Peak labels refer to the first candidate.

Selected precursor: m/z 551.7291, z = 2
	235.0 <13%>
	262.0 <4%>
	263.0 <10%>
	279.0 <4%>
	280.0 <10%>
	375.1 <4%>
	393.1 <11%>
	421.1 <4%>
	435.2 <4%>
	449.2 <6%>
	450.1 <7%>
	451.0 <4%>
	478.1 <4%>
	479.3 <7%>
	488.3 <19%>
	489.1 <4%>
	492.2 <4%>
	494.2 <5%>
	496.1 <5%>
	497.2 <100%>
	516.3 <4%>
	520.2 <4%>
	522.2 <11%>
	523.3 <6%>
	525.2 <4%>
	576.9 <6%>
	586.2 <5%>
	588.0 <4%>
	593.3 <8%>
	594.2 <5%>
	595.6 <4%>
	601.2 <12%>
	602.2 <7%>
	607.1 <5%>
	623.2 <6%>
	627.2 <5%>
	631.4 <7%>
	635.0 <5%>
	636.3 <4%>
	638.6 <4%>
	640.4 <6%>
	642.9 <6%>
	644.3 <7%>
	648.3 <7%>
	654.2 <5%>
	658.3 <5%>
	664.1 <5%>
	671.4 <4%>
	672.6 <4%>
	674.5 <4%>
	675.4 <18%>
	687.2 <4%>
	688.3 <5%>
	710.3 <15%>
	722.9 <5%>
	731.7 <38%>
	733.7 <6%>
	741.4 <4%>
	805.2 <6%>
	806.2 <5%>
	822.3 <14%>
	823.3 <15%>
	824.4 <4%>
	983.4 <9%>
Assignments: {"235.0": "a(2)", "263.0": "b(2)", "280.0": "y(2)", "375.1": "y(3)-H2O", "393.1": "y(3)", "449.2": "b(4)", "522.2": "y(4)-H2O", "636.3": "y(5)-H2O", "654.2": "y(5)", "710.3": "b(6)", "805.2": "b(7)-H2O", "822.3": "y(7)-H2O", "823.3": "b(7)", "824.4": "b(7) 13C", "983.4": "b(8)"}
Shortlist:
1) DFGENFIC[Carbamidomethyl]T: secure
Calculated mass: 1101.4437 Da
Mass error: -0.1 ppm
Protein: Ubiquitin-activating enzyme E1 1 (ptr3, O94609)
Position in protein: 165-173
Organism: Schizosaccharomyces pombe
Observed mass: 1101.444 Da
Stretches of unproven order: D1-F2, G3-E4, N5-F6

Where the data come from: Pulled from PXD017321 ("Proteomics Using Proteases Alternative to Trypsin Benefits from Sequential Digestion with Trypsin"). Organism: Schizosaccharomyces pombe OY26. Sample details: strain: oy26; material: whole cell lysate; extract: in-gel digest with AspN. Digestion enzyme: Asp-N. MS instrument: LTQ Orbitrap Elite | fragmentation: CID. Expect fragment mass errors of up to 0.5 m/z.